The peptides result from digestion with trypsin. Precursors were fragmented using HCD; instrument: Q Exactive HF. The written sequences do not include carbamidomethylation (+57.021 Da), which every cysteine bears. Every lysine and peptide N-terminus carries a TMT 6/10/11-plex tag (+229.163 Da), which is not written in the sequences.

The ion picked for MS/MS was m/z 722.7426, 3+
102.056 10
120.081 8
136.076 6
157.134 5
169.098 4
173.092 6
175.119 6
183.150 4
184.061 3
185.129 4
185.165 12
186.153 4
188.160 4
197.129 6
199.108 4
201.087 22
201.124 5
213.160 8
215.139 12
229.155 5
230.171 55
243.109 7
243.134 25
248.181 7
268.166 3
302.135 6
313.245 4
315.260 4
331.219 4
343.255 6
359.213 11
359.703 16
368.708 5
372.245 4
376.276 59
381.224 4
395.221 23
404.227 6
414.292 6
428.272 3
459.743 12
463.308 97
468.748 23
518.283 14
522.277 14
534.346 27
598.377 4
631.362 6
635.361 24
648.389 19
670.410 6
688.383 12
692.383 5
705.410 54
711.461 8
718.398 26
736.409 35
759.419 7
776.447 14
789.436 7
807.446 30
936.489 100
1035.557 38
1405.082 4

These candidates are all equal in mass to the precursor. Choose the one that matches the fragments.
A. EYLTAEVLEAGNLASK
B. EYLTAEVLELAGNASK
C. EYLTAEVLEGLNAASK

It is B, EYLTAEVLELAGNASK. In terms of matched b and y ions, the counts are 10 for A, 13 for B and 10 for C.

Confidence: almost certain
Ions assigned: 936.489 [b(6)]; 463.308 [y(2)]; 376.276 [y(1)]; 230.171 [whole tag]; 705.410 [y(5)]; 1035.557 [b(7)]; 736.409 [b(4)]; 807.446 [b(5)]; 534.346 [y(3)]; 718.398 [b(4)-H2O]; 243.134 [internal LE]; 635.361 [b(3)]; 201.087 [internal AE]; 648.389 [y(4)]; 522.277 [b(2)]; 776.447 [y(6)]; 688.383 [y(5)-NH3]; 185.165 [internal VL-CO]; 215.139 [internal LT]; 359.213 [b(1)]; 102.056 [imm. E]; 213.160 [internal VL]; 243.109 [internal AGN]; 789.436 [b(5)-H2O]; 759.419 [y(6)-NH3]; 631.362 [y(4)-NH3]; 136.076 [imm. Y]; 173.092 [internal TA]; 197.129 [internal LT-H2O]; 302.135 [internal TAE]; 157.134 [internal LA-CO]; 185.129 [internal LA]; 331.219 [a(1)]